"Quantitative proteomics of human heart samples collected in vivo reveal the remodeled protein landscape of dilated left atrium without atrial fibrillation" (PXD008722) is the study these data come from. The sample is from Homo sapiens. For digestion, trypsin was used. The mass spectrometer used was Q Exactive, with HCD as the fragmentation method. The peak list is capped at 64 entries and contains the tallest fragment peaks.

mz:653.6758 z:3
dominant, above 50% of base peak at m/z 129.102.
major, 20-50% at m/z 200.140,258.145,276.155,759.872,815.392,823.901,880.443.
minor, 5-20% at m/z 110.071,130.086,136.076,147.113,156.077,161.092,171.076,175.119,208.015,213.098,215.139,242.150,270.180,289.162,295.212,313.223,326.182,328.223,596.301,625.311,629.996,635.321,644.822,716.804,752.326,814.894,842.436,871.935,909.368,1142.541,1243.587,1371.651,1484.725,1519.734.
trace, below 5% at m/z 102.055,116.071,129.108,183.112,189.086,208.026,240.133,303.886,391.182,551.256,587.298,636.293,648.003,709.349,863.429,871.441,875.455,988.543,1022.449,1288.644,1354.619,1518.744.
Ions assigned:
147.113: y1 +K
276.155: y2 +E
391.182: y3 +D
875.455: y7
988.543: y8 +L
1288.644: y11 +NGE
644.822: y11^2
709.349: y12^2 +E
1518.744: y13 +T
759.872: y13^2
823.901: y14^2 +Q
880.443: y15^2 +L
587.298: y15^3
629.996: y16^3 +K
200.140: b2 +AK
313.223: b3 +L
842.436: b8
129.102: y1-18
130.086: y1-17
258.145: y2-18
814.894: y14-18^2
815.392: y14-17^2
871.441: y15-18^2
871.935: y15-17^2
183.112: b2-17
295.212: b3-18
648.003: precursor-17^3
242.150: int(LQ)
102.055: imm. E
Proposed peptides:
- AKLQTENGELSRQLDEK - near certain
PTMs: none; Calculated monoisotopic mass: 1958.0069 Da; Precursor error: -0.7 ppm; Bond coverage: 12 of 16; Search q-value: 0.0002; From protein: Myosin-7 (MYH7, P12883); Taxon: Homo sapiens